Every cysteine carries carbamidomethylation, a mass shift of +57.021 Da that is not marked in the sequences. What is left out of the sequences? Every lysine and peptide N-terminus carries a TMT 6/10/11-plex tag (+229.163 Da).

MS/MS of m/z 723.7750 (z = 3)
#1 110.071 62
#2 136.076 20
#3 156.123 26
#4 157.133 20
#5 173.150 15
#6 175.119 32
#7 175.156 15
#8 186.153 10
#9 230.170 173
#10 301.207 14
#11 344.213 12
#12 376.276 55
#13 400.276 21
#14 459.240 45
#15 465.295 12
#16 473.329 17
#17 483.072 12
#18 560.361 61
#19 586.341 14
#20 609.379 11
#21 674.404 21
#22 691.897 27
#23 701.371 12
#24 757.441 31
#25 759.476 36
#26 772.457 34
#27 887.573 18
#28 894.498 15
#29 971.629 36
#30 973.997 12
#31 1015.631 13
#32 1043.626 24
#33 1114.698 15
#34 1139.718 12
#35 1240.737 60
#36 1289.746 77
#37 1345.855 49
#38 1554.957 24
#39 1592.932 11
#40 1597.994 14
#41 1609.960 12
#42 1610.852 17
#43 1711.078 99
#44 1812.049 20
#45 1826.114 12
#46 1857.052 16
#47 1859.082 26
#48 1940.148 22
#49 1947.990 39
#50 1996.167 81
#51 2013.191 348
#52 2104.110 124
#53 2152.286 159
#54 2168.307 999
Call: NDIKPIWQRPSK
Match probability: 90%
Next best: none
Termini: one end was not made by the enzyme
What each peak is:
- 376.276: y1
- 560.361: y3
- 1240.737: y8
- 1597.994: y9
- 1711.078: y10
- 1826.114: y11
- 344.213: b1
- 459.240: b2
- 465.295: b4²⁺
- 1139.718: b6
- 1609.960: b9
- 1592.932: b9-NH3
- 230.170: whole tag

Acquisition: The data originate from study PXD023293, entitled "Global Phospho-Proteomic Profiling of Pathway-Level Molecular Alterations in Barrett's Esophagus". Organism(s): Homo sapiens. Pilot study mapping proteome and phosphoproteome changes in Barrett's esophagus lesions versus paired adjacent normal squamous tissue and biopsies from non-Barrett's patients. Two cohorts of ten biopsies each (discovery, deeply fractionated; validation, shallow) were TMT-multiplexed, with phosphopeptide enrichment. Sample conditions: material: esophageal biopsy; multiplexed: Barrett's esophagus, paired adjacent normal and non-Barrett's control biopsies. Digestion enzyme: trypsin. Run on Q Exactive HF-X. Processing: isotope clusters collapsed and converted to charge 1; other peaks left as measured.